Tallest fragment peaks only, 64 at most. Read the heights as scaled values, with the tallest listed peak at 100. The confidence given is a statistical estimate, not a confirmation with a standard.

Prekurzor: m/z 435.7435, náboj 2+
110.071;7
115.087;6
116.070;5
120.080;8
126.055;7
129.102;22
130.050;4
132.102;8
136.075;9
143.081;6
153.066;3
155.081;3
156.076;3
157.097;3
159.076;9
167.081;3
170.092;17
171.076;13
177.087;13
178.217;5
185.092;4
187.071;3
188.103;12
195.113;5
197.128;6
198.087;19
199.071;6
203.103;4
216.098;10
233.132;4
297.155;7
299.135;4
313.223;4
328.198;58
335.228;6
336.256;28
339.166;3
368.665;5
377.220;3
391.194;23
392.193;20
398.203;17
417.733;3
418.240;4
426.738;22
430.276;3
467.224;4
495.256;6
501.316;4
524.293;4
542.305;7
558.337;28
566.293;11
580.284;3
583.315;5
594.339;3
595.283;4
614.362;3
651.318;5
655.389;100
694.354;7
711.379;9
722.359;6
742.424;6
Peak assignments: 132.102 is y1 | 430.276 is y4 | 501.316 is y5 | 558.337 is y6 | 655.389 is y7 | 328.198 is y7 2+ | 742.424 is y8 | 216.098 is b2 | 198.087 is b2-H2O | 199.071 is b2-NH3 | 580.284 is b6-NH3 | 651.318 is b7-NH3 | 722.359 is b8-NH3 | 188.103 is a2 | 426.738 is prec-H2O 2+ | 115.087 is int AA-CO | 143.081 is int AA | 155.081 is int PG | 157.097 is int SP-CO | 167.081 is int SP-H2O | 185.092 is int SP | 524.293 is int PGARAA
Suggested sequence: QSPGARAAL
Posterior probability: 99%
Formula: C36H63N13O12 | Matched intensity: 49%

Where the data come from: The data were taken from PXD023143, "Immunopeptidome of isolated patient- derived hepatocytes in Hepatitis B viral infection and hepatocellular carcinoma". The sample was obtained from Homo sapiens. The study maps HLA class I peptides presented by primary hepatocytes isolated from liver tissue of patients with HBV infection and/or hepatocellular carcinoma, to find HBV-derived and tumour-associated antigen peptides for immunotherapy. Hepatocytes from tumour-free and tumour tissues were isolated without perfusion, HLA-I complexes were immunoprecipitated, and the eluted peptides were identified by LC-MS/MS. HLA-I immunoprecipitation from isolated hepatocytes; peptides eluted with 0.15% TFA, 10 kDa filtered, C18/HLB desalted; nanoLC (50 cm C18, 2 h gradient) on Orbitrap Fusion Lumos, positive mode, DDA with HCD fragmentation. Sample conditions: extract: HLA-I bound peptides (immunoprecipitation). No digest: the peptides were measured without adding a protease. Instrument: Orbitrap Fusion Lumos (fragmentation by HCD).